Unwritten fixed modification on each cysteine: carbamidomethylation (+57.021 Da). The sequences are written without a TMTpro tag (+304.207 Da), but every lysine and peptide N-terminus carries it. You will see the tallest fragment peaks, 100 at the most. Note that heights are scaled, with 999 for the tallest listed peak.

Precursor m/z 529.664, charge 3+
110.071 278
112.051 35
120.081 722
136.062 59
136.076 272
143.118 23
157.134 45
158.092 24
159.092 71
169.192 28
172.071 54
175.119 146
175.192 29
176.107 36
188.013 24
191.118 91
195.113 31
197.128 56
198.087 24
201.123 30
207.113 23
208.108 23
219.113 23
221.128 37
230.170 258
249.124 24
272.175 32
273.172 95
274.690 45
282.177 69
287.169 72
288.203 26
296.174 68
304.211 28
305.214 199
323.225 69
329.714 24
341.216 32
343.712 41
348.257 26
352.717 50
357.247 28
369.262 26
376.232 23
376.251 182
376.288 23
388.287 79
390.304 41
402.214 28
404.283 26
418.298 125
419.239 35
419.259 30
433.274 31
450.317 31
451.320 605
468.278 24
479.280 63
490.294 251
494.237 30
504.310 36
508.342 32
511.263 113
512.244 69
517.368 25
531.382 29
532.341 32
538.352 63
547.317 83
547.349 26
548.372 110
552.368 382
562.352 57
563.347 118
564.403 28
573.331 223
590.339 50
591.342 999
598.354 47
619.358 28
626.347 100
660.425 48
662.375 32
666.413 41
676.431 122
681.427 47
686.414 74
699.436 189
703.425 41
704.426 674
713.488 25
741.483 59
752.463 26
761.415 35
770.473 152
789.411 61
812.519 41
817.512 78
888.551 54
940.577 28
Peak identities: 120.081 -> imm(F), 191.118 -> internal-AF-CO, 219.113 -> internal-AF, 221.128 -> internal-FT-CO, 249.124 -> internal-FT, 305.214 -> intact tag, 341.216 -> y3-H2O 2+, 348.257 -> a1, 376.251 -> b1, 433.274 -> y5-H2O 2+, 451.320 -> y1, 490.294 -> b2, 552.368 -> y2, 563.347 -> a3, 573.331 -> b3-H2O, 591.342 -> b3, 676.431 -> a4, 681.427 -> y3-H2O, 686.414 -> b4-H2O, 699.436 -> y3, 704.426 -> b4, 752.463 -> y4-H2O, 770.473 -> y4, 817.512 -> b5, 888.551 -> b6
Peptide: ANTLIAFTK
P(correct): 99%
PTMs: only the fixed ones | Elemental formula: C61[13C]14H125N13[15N]4O19 | Backbone bonds with an ion: 8 of 8 | Protein's organism: Homo sapiens | Precursor neutral mass: 1585.970 Da | Residues the ladder does not order: none

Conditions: Species sampled: Homo sapiens. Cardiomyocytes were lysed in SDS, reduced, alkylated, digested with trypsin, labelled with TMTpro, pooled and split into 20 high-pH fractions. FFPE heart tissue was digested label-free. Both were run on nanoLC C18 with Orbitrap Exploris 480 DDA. Proteolysis: trypsin. The mass spectrometer used was Orbitrap Exploris 480, with HCD as the fragmentation method.